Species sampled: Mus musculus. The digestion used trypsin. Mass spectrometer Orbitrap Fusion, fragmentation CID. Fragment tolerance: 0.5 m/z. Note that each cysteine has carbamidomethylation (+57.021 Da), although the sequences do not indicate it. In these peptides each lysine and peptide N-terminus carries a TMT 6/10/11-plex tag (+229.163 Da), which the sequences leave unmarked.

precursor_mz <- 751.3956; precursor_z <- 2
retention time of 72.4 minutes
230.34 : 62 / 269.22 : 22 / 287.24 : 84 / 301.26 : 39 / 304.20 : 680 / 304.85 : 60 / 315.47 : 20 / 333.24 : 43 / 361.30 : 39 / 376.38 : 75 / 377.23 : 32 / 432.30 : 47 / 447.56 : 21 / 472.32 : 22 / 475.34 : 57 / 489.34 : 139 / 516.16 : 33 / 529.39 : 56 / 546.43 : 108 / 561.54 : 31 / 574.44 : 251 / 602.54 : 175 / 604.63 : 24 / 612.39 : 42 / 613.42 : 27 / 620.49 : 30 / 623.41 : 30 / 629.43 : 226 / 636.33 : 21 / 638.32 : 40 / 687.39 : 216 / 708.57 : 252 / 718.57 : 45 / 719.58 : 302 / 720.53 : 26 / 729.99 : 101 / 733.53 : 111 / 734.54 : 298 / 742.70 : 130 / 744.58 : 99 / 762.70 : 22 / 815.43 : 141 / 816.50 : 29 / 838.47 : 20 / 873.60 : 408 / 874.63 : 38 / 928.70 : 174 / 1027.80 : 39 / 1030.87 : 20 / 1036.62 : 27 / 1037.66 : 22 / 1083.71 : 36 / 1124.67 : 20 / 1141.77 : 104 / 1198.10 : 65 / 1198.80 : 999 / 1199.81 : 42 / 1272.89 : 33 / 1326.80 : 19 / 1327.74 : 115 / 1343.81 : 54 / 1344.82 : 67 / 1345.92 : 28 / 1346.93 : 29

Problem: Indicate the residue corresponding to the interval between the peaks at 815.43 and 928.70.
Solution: The observed gap, 113.27, agrees with the residue mass of leucine or isoleucine (L/I), 113.08.

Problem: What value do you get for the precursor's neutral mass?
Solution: Subtract 1.00728 from the m/z and multiply the result by 2: 1500.777 Da.

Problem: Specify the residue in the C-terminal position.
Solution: The residue is arginine (R).

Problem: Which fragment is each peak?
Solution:
304.20,y2
629.43,y5
315.47,y5++
815.43,y7
928.70,y8
1027.80,y9
1141.77,y10
361.30,b1
475.34,b2
574.44,b3
687.39,b4
744.58,b5
873.60,b6
1083.71,b8
1198.80,b9
1327.74,b10
287.24,y2-NH3
612.39,y5-NH3
1124.67,y10-NH3
333.24,a1
447.56,a2
546.43,a3
742.70,precursor-H2O++
816.50,y7 isotope
874.63,b6 isotope
1199.81,b9 isotope

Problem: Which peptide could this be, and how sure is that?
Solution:
- MNVIGEPIDER 99%